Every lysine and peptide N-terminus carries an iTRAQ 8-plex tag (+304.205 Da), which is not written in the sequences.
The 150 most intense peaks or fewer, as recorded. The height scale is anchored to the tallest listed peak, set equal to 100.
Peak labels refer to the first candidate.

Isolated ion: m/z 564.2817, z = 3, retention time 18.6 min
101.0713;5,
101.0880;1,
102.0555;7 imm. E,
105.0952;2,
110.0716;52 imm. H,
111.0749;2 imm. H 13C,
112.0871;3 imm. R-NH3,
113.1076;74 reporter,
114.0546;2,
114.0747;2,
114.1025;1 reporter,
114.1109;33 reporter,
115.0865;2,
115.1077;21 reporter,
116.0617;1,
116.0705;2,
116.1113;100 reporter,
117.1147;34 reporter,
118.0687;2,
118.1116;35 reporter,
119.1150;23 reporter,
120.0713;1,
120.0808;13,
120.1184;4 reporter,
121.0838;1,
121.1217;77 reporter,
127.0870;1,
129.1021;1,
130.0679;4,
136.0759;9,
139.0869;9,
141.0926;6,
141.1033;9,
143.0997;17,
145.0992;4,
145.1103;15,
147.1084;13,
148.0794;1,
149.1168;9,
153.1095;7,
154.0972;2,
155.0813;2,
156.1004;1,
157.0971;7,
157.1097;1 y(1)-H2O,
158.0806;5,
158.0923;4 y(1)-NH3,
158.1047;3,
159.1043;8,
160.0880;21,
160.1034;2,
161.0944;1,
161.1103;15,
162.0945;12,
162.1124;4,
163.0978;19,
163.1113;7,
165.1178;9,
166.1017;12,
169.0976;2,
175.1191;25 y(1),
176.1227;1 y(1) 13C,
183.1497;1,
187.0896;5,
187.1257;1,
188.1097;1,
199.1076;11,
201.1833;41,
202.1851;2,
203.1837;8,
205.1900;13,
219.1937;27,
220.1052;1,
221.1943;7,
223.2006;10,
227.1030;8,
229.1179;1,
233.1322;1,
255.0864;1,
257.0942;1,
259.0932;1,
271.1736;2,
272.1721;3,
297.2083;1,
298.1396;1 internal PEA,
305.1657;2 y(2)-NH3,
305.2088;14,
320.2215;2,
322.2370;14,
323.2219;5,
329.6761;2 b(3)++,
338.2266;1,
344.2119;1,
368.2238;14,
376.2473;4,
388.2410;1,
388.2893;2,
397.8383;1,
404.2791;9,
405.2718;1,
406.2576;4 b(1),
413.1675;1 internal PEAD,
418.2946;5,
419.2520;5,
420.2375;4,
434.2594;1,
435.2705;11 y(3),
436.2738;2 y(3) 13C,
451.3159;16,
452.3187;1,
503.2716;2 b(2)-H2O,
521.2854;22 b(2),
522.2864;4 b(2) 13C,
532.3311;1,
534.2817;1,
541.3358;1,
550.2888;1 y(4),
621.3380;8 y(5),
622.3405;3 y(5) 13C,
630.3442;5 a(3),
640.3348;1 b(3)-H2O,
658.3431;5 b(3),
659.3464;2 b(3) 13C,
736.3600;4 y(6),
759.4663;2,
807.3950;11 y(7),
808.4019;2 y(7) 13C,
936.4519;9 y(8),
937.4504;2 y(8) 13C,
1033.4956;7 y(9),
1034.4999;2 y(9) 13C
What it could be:
1. TDHPEADADLFR: secure
Elemental formula: C66[13C]7H111N20[15N]O25; Theoretical neutral mass: 1689.8265 Da; Precursor error: -1.9 ppm; Explained intensity: 54%; Bonds covered: 10 of 11; From protein: Transferrin receptor protein 1 (A0A3Q1I393); Location: 732-743; Measured neutral mass: 1689.823 Da; Residues whose order the peaks leave open: L10-F11

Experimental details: The sample material stems from Acanthochromis polyacanthus. Proteins were cut into peptides with trypsin. Source instrument: Q Exactive HF.